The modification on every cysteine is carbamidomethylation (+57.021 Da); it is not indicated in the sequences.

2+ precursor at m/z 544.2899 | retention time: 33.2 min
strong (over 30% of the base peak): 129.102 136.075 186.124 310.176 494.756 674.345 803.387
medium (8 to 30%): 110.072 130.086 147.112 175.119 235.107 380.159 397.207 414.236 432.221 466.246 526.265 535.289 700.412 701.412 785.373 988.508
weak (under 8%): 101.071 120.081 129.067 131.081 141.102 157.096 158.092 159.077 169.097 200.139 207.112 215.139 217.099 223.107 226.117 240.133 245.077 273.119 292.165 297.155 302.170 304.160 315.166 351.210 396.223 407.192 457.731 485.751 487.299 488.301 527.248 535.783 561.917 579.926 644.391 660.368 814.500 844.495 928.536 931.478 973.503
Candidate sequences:
1. VGKEEIQER: 0.99
Modified residues: none
Molecular formula: C45H78N14O17
Calculated monoisotopic mass: 1086.5669 Da
Error: -1.6 ppm
From protein: Spectrin alpha chain, erythrocytic 1 (Spta1, P08032)
Residues: 1783-1791
Precursor neutral mass: 1086.565 Da
Cleavage: one end was not made by the enzyme
What each peak is:
129.10  a2
803.39  y6
494.76  y8²⁺
674.35  y5
186.12  internal GK
466.25  y7²⁺
175.12  y1
397.21  b4-NH3
988.51  y8
432.22  y3
535.29  p-H2O²⁺
414.24  b4
785.37  y6-H2O
457.73  y7-NH3²⁺
931.48  y7
396.22  b4-H2O
157.10  b2
485.75  y8-H2O²⁺
535.78  p-NH3²⁺
315.17  internal GKE
304.16  y2
101.07  Imm-Q
297.16  internal GKE-H2O
158.09  y1-NH3

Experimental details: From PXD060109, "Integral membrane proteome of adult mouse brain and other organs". Sample organism: Mus musculus. Experimental condition: genotype: wild type; material: spleen; extract: integral membrane fraction (carbonate-extracted); time: adult. The proteins were cleaved with trypsin.